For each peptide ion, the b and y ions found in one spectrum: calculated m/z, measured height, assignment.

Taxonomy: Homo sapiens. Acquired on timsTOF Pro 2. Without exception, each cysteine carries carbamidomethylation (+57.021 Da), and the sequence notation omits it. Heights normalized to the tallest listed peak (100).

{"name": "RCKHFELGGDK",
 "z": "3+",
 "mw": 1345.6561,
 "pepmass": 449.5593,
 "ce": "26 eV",
 "peaks": [[262.140, 29, "y2"], [291.650, 47, "b4²⁺"], [365.184, 47, "b5²⁺"], [376.183, 70, "y4"], [429.706, 79, "b6²⁺"], [445.234, 30, "b3"], [451.722, 67, "y8²⁺"], [486.248, 48, "b7²⁺"], [489.267, 47, "y5"], [514.758, 49, "b8²⁺"], [515.769, 37, "y9²⁺"], [543.269, 65, "b9²⁺"], [582.293, 52, "b4"], [600.783, 51, "b10²⁺"], [618.309, 100, "y6"], [729.361, 44, "b5"], [765.378, 74, "y7"], [858.404, 26, "b6"], [902.437, 27, "y8"], [1030.532, 27, "y9"]]}

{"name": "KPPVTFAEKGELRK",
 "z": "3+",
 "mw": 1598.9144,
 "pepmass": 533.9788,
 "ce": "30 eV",
 "peaks": [[303.214, 18, "y2"], [365.732, 15, "y6²⁺"], [499.787, 32, "b9²⁺"], [528.298, 34, "b10²⁺"], [539.306, 17, "y9²⁺"], [589.830, 20, "y10²⁺"], [592.819, 20, "b11²⁺"], [602.362, 21, "y5"], [639.364, 72, "y11²⁺"], [649.361, 39, "b12²⁺"], [687.891, 100, "y12²⁺"], [727.412, 29, "b13²⁺"], [730.457, 28, "y6"], [736.417, 52, "y13²⁺"], [741.429, 11, "b7"], [859.500, 11, "y7"], [930.537, 26, "y8"], [1077.605, 13, "y9"], [1178.653, 11, "y10"], [1184.631, 19, "b11"], [1277.721, 12, "y11"], [1374.774, 10, "y12"]]}

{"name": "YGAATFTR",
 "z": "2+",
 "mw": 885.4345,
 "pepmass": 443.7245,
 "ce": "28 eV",
 "peaks": [[292.129, 54, "b3"], [423.235, 5, "y3"], [524.283, 51, "y4"], [595.320, 100, "y5"], [666.357, 32, "y6"], [723.378, 32, "y7"]]}